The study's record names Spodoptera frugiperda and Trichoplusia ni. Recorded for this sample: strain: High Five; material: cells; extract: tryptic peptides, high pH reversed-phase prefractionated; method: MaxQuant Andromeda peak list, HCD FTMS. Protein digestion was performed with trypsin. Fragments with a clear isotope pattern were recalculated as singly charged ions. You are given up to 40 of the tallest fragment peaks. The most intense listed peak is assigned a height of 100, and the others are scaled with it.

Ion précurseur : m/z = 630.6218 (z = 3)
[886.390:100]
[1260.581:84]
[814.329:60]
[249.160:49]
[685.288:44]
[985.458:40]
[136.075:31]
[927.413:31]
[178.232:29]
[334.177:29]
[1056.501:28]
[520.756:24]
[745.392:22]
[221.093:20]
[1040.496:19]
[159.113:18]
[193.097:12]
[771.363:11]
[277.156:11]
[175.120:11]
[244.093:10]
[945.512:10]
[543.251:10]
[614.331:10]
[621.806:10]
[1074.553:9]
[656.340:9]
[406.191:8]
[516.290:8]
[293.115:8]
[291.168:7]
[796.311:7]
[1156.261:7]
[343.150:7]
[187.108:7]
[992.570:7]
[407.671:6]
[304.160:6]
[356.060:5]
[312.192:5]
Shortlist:
1. IYENANEAVN(deam)DIHDGSK (prob. 99%)
Formula: C79H120N22O32
Theoretical neutral mass: 1888.8439 Da
Precursor error: -0.2 ppm
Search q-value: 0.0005
Protein's organism: Trichoplusia ni
Neutral mass: 1888.844 Da
Matched peaks: 136.075: imm Y, 249.160: a(2), 277.156: b(2), 291.168: y(3), 406.191: b(3), 543.251: y(5), 656.340: y(6), 771.363: y(7), 886.390: y(8), 985.458: y(9), 1056.501: y(10)